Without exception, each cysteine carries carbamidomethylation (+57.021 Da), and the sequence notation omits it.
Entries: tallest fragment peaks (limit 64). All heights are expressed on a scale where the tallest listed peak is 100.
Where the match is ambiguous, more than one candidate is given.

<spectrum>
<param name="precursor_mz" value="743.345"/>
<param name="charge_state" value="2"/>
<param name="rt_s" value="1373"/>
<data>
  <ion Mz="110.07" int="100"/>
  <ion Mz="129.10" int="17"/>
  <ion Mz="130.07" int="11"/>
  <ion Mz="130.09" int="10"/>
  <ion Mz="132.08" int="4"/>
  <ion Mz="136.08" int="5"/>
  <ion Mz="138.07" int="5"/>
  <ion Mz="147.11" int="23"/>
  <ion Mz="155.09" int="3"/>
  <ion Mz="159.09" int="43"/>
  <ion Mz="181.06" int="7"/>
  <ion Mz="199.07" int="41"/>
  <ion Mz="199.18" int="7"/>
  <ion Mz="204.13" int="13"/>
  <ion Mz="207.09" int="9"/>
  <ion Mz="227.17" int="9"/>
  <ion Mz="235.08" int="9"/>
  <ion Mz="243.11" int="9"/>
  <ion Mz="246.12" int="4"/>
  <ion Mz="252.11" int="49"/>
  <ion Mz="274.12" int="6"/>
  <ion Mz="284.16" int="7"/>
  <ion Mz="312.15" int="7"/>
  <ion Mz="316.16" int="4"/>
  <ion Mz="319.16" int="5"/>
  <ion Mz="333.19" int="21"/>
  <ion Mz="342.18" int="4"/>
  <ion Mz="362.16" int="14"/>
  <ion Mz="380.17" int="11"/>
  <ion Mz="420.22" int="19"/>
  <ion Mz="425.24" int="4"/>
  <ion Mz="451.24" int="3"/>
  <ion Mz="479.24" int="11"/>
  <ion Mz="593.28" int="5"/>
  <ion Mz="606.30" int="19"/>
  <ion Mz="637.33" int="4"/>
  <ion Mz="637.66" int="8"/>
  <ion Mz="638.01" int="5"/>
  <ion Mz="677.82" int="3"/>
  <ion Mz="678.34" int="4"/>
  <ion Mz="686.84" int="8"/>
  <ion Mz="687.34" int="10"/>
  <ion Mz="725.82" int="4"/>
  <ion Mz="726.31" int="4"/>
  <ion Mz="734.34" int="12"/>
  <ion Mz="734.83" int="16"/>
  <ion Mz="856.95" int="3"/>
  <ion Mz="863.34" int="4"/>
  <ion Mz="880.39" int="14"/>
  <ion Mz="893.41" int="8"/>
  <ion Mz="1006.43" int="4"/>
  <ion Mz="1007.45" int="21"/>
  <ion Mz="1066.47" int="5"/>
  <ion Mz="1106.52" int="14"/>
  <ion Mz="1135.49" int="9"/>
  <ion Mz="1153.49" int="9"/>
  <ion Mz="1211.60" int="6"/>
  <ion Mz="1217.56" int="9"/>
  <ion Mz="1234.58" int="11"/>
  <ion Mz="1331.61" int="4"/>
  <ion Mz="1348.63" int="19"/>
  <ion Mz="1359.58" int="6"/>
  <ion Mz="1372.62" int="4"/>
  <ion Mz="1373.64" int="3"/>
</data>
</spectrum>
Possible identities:
* HNQVNGTEWSWK (0.99)
Formula: C66H92N20O20 | Intensity explained: 71% | Cleavages seen: 9 of 11 | Measured neutral mass: 1484.675 Da | Residues the ladder does not order: G6-E8
Fragment matches: 110.07 (imm(H)), 129.10 (y1-H2O), 130.09 (y1-NH3), 147.11 (y1), 159.09 (imm(W)), 235.08 (b2-NH3), 243.11 (int. NQ), 246.12 (int. WS-CO), 252.11 (b2), 274.12 (int. WS), 316.16 (y2-NH3), 333.19 (y2), 342.18 (int. NQV), 362.16 (b3-H2O), 380.17 (b3), 420.22 (y3), 451.24 (a4), 479.24 (b4), 593.28 (b5), 606.30 (y4), 734.34 (p-H2O++), 734.83 (p-NH3++), 880.39 (b8), 893.41 (y7), 1007.45 (y8), 1066.47 (b9), 1106.52 (y9), 1135.49 (b10-H2O), 1153.49 (b10), 1217.56 (y10-NH3), 1234.58 (y10), 1331.61 (y11-NH3), 1348.63 (y11)

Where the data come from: The sample analysed here came from Homo sapiens. Sample details: run type: fraction series; strain: Hep3B; material: cells; health: hepatocellular carcinoma; method: Q Exactive, data-dependent LC-MS/MS; fraction: fraction 5. Which fragmentation method? HCD.